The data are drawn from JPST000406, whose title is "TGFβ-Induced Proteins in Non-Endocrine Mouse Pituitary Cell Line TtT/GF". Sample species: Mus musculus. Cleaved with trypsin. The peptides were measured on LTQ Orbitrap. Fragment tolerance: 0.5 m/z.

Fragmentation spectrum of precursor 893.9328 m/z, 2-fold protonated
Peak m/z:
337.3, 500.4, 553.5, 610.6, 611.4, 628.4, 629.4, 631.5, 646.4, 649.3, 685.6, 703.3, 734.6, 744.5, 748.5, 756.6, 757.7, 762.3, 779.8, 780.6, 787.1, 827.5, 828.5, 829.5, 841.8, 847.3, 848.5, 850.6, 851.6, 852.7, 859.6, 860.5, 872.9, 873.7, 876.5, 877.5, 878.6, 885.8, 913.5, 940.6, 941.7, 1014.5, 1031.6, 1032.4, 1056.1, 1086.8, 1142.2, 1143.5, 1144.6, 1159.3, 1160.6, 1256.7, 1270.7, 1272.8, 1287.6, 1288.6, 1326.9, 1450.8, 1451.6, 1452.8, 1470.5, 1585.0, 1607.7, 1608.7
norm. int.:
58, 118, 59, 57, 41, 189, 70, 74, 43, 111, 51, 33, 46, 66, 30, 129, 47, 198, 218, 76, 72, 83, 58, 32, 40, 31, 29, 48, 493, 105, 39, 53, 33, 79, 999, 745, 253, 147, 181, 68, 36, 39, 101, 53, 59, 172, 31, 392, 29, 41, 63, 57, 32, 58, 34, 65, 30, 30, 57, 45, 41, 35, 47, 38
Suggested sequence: VDATEESDLAQQYGVR(+6.02)
Estimated confidence: fairly confident
Close rivals: -
Mods: a heavy SILAC label on R16 | Theoretical neutral mass: 1785.8477 Da | Bonds covered: 7 of 15 | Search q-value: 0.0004 | Protein: Protein disulfide-isomerase (P4hb, P09103) | Species: Mus musculus | Stretches of unproven order: V1-D2, A3-D8, G14-R16
Matched peaks: 337.3 y3, 500.4 y4, 628.4 y5, 629.4 y5+i, 756.6 y6, 757.7 y6+i, 787.1 y14^2, 827.5 y7, 847.3 b8, 885.8 p-NH3^2, 940.6 y8, 941.7 y8+i, 1014.5 b10-NH3, 1031.6 b10, 1270.7 b12-NH3, 1287.6 b12, 1450.8 b13